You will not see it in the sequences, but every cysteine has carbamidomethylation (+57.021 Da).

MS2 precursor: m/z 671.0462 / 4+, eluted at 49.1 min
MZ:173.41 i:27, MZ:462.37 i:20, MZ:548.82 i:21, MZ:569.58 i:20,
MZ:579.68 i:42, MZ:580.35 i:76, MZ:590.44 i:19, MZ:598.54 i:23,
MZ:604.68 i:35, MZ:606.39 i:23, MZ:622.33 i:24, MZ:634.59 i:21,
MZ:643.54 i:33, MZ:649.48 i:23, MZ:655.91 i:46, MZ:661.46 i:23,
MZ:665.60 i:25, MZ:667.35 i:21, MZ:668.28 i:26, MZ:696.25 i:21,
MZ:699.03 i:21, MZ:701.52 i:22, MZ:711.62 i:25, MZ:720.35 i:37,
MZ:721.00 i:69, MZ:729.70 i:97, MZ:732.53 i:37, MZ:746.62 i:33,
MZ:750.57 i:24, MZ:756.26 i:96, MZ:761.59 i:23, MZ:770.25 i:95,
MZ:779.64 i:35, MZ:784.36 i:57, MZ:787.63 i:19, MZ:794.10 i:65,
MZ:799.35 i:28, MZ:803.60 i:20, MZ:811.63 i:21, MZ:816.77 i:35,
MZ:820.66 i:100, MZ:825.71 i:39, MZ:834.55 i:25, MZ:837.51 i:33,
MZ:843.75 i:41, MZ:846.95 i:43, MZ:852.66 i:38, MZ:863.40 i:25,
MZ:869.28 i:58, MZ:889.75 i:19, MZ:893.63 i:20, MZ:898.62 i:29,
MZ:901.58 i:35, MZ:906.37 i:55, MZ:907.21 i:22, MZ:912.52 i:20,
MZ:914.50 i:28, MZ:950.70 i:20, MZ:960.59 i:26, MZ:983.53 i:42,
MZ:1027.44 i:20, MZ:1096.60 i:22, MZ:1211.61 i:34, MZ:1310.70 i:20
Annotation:
| m/z | ion |
|---|---|
| 643.54 | y10++ |
| 667.35 | b6+ |
| 696.25 | y5+ |
| 699.03 | b13++ |
| 729.70 | y12++ |
| 816.77 | y21+++ |
| 825.71 | y6+ |
| 834.55 | y14-H2O++ |
| 843.75 | y14++ |
| 863.40 | b8-H2O+ |
| 912.52 | y7+ |
| 1027.44 | y8+ |
Best match: SM[+15.9949]EGFVTLDEVGDEEDSEHQKQR
Probability correct: 90%
Formula: C109H169N31O46S | Intensity explained: 18% | Bond coverage: 9 of 22 | Organism: Pogona vitticeps | Order not shown by the fragments: S1-M2, E3-V6, T7-D9, E10-V11, G12-D13, H19-R23

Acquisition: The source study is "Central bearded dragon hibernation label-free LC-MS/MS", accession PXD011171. Sample from Pogona vitticeps. Digestion enzyme: trypsin. The measurements were made on Orbitrap Fusion Lumos. Fragment masses are of low resolution, good to about 0.5 m/z.